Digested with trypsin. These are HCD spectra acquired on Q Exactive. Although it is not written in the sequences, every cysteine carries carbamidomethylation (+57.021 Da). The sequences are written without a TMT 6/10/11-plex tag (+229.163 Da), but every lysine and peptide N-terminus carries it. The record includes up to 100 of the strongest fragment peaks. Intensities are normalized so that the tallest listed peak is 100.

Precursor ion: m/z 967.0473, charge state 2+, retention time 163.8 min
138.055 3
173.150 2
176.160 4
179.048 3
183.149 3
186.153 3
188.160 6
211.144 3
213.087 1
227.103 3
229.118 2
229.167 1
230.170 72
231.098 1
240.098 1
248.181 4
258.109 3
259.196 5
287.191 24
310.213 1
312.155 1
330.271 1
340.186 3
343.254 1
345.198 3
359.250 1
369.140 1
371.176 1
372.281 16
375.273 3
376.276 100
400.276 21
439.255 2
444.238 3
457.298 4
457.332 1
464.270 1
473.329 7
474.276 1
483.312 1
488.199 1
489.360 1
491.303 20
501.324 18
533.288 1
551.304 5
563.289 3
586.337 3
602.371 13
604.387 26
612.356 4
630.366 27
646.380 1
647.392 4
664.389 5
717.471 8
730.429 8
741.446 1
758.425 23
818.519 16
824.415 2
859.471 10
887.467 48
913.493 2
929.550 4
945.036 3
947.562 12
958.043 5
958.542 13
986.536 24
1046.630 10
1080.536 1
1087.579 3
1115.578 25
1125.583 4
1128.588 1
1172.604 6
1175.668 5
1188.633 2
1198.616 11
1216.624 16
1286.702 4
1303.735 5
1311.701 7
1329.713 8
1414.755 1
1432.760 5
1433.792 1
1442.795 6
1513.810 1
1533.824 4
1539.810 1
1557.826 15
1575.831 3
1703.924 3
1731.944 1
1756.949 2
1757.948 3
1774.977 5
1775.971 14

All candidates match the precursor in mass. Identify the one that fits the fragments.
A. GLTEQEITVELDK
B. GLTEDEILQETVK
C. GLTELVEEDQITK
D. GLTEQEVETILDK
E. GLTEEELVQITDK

(D)

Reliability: almost certain, 99%
Explained peaks: y1 at 376.276, cleaved tag at 230.170, b6 at 887.467, b4 at 630.366, y3 at 604.387, b8 at 1115.578, b1 at 287.191, b7 at 986.536, b5 at 758.425, b2 at 400.276, y2 at 491.303, b3 at 501.324, a2 at 372.281, b9 at 1216.624, y5 at 818.519, b12 at 1557.826, parent-NH3++ at 958.542, a4 at 602.371, y6 at 947.562, b9-H2O at 1198.616, a6 at 859.471, y7 at 1046.630, y4 at 717.471, b10 at 1329.713, a5 at 730.429, b10-H2O at 1311.701, a3 at 473.329, b11 at 1442.795, parent-H2O++ at 958.043, y9 at 1303.735, y8 at 1175.668, a1 at 259.196, y9-NH3 at 1286.702, y6-H2O at 929.550, b4-H2O at 612.356, y11 at 1533.824, a8 at 1087.579, EQ internal at 258.109, a9 at 1188.633, EV internal at 229.118, b12-H2O at 1539.810, y1-NH3 at 359.250, TE-H2O internal at 213.087, y10-H2O at 1414.755, EQ-H2O internal at 240.098, TE internal at 231.098, TEQE internal at 488.199, b3-H2O at 483.312